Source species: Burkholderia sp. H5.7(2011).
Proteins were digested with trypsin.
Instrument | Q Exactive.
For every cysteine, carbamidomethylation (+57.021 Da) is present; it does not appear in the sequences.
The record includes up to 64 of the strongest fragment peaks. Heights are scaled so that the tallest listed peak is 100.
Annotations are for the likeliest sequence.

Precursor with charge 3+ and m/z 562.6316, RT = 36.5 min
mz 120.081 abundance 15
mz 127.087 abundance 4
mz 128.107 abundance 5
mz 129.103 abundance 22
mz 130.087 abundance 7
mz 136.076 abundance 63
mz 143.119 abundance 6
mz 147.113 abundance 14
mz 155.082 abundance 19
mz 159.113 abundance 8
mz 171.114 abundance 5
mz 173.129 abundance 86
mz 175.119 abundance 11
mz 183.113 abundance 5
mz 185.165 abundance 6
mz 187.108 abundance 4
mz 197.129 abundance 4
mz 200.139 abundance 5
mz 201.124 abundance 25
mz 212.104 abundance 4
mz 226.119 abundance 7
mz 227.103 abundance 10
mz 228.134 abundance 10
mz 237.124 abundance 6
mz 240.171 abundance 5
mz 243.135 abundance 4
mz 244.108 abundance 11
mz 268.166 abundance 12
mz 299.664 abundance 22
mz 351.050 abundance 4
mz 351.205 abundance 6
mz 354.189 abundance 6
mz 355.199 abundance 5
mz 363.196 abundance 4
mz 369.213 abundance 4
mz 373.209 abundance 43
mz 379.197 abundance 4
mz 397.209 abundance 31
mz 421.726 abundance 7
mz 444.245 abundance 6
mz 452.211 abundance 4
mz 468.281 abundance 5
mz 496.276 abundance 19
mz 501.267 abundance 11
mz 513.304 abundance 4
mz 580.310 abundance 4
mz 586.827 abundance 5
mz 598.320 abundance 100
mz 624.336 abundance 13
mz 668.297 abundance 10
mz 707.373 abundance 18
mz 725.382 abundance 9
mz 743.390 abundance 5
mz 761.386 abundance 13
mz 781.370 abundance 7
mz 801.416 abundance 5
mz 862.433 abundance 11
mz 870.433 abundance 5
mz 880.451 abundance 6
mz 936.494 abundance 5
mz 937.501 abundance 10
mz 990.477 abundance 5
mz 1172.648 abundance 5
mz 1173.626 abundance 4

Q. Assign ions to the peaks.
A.
m/z 598.320: y(6)
m/z 173.129: a(2)
m/z 136.076: imm(Y)
m/z 373.209: y(3)
m/z 397.209: internal PGIE
m/z 201.124: b(2)
m/z 299.664: y(6)++
m/z 129.103: y(1)-H2O
m/z 155.082: internal PG
m/z 496.276: internal PGIEV
m/z 147.113: y(1)
m/z 761.386: y(7)
m/z 624.336: internal PGIEVQ
m/z 268.166: internal PGI
m/z 862.433: y(8)
m/z 501.267: y(5)
m/z 228.134: internal VQ
m/z 227.103: internal PE
m/z 226.119: internal PGA
m/z 130.087: y(1)-NH3
m/z 143.119: internal GI-CO
m/z 444.245: y(4)
m/z 355.199: b(4)
m/z 200.139: internal VQ-CO
m/z 468.281: b(5)
m/z 183.113: b(2)-H2O
m/z 171.114: internal GI
m/z 743.390: y(14)++
m/z 243.135: internal IE
m/z 452.211: internal PGAPE
m/z 580.310: y(6)-H2O
m/z 127.087: internal PG-CO
m/z 187.108: y(3)++
m/z 197.129: internal VP

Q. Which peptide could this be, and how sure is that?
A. TVPGIEVQTYPGAPEK (95%)

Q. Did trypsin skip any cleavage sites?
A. No site was missed.

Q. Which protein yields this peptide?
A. Transporter substrate-binding domain-containing protein (JAO13_39870, A0A8I1AWZ4, Burkholderia cepacia), residues 162 to 177; the same sequence is also encoded elsewhere (other genes: 6).

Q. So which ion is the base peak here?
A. Ion y(6) is the peak at m/z 598.320: the last 6 residues (PGAPEK), charge 1+.